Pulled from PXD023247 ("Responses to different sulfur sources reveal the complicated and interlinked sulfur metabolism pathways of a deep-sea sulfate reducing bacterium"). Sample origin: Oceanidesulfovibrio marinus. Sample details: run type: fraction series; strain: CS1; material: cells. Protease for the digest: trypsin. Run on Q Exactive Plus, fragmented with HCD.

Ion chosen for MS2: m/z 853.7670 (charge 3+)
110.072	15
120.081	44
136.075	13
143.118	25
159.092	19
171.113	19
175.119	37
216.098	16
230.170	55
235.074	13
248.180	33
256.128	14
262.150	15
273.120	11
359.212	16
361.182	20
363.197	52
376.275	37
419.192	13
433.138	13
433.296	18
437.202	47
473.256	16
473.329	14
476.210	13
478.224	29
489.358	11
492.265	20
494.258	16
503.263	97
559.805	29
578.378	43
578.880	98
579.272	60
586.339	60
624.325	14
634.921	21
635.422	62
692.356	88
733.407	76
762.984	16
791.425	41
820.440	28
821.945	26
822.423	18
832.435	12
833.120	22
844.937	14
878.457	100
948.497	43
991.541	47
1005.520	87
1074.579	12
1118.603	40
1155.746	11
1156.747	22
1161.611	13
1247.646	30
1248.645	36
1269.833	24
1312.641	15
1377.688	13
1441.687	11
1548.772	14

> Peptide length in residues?
21 amino acid residues.

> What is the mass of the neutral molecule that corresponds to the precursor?
Result 2558.279 Da; calc: (m/z − 1.00728) × 3.

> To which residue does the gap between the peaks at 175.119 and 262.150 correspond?
The distance between the peaks is 87.031, which fits the residue mass of serine (S), 87.032.

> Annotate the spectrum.
175.119  y1 +R
262.150  y2 +S
363.197  y3 +T
478.224  y4 +D
579.272  y5 +T
692.356  y6 +L
791.425  y7 +V
878.457  y8 +S
991.541  y9 +L
1312.641  y12 +SSM[Oxidation]
1441.687  y13 +E
473.256  b2 +[TMT6plex]-DQ
586.339  b3 +L
733.407  b4 +F
820.440  b5 +S
948.497  b6 +Q
1005.520  b7 +G
1118.603  b8 +I
1247.646  b9 +E
1074.579  y10-CH4SO
1161.611  y11-CH4SO
1248.645  y12-CH4SO
1377.688  y13-CH4SO
832.435  precursor-CH4SO 3+
143.118  int(GI-CO)
171.113  int(GI)
216.098  int(SQ)
235.074  int(SM[Oxidation])
273.120  int(SQG)
120.081  imm. F
230.170  cleaved tag

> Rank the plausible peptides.
[TMT6plex]-DQLFSQGIESSM[Oxidation]LSVLTDTSR
Confidence: 99%
Could also be: nothing close

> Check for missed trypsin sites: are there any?
No missed cleavages.

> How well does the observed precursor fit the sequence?
theoretical_mz=853.7652; error=+2.1 ppm.

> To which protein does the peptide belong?
DUF2795 domain-containing protein (DQK91_13770, A0A6P1ZFT9), residues 28 to 48.

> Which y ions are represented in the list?
y1, y2, y3, y4, y5, y6, y7, y8, y9, y12 and y13.